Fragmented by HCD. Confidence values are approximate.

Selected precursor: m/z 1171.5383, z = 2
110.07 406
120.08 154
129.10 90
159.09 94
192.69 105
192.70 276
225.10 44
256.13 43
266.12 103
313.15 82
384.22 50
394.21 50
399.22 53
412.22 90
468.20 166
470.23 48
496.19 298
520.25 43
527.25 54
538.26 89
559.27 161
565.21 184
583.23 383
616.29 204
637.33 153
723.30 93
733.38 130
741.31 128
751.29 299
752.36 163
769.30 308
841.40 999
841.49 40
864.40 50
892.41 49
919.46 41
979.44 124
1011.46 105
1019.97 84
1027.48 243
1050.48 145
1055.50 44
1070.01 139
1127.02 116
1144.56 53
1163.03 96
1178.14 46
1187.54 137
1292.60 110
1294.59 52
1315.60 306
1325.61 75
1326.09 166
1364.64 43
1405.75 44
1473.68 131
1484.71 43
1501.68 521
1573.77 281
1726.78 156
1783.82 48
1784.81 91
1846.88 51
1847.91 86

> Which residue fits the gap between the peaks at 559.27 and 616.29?
Gap: 57.02 | Match: glycine (G) | Residue mass: 57.02

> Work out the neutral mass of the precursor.
Mass (neutral) 2341.062 Da, computed as (m/z − 1.00728) × 2.

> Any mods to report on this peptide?
No modification to report.

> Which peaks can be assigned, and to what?
y9+: 841.40
b12+: 1501.68
imm H: 110.07
b5+: 583.23
b6+: 769.30
b11+: 1315.60
b6-H2O+: 751.29
b4+: 496.19
y15+: 1573.77
y10+: 1027.48
y7+: 616.29
b5-H2O+: 565.21
a4+: 468.20
y6+: 559.27
b14+: 1726.78
b9+: 1050.48
b10+: 1187.54
a12+: 1473.68
internal-PIAHQW: 733.38
a6+: 741.31
b8+: 979.44
b20++: 1127.02
y12+: 1292.60
b18-NH3++: 1011.46
internal-HQ: 266.12
parent-NH3++: 1163.03
imm W: 159.09
b15+ isotope: 1784.81
internal-PQGPSA: 538.26
b18++: 1019.97
internal-GPSA: 313.15
y17+: 1846.88
b15++: 892.41
internal-PSAVD: 470.23
b15+: 1783.82
internal-HS: 225.10
internal-PSA: 256.13

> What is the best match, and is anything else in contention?
DGWHSWPIAHQWPQGPSAVDA
Conf.: 0.99
Other possibilities: -